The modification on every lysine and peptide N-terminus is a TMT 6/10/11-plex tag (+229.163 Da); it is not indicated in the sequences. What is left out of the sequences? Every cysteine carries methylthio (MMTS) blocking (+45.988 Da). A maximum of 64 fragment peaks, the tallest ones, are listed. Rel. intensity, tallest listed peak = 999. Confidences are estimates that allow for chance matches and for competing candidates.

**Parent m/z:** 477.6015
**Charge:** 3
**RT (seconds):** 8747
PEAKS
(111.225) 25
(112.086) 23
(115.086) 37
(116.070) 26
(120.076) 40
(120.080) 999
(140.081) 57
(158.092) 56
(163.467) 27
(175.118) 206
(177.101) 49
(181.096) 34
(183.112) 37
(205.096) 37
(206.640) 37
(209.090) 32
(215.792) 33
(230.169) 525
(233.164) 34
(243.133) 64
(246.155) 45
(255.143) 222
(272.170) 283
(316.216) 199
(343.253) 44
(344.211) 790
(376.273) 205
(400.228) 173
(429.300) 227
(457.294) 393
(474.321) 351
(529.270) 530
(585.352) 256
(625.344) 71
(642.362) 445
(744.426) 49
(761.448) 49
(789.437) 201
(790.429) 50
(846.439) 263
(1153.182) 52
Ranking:
#1 NLQGFLEQPR, 99%
Theoretical neutral mass: 1429.7881 Da; Error: -3.8 ppm; Backbone bonds with an ion: 8 of 9; Protein's organism: Rattus norvegicus; Precursor neutral mass: 1429.783 Da; Order not shown by the fragments: G4-F5
Peak identities: y1 +R = 175.118, y2 +P = 272.170, y3 +Q = 400.228, y4 +E = 529.270, y7 +GFL = 846.439, b1 +N = 344.211, b2 +L = 457.294, b3 +Q = 585.352, b5 +GF = 789.437, y1-NH3 = 158.092, y2-NH3 = 255.143, b4-NH3 = 625.344, a1 = 316.216, a2 = 429.300, a5 = 761.448, int GF-CO = 177.101, int GF = 205.096, int LE = 243.133, imm(R-NH3) = 112.086, imm(F) = 120.080, whole tag = 230.169

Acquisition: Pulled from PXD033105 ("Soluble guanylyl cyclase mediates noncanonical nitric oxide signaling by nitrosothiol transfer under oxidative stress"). The study covers Mus musculus and Rattus norvegicus. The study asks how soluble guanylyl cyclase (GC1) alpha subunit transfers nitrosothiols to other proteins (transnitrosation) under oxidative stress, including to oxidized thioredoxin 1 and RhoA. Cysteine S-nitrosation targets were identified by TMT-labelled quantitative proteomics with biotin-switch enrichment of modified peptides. Digestion of the proteins employed trypsin. The experiment used Q Exactive HF as its mass spectrometer.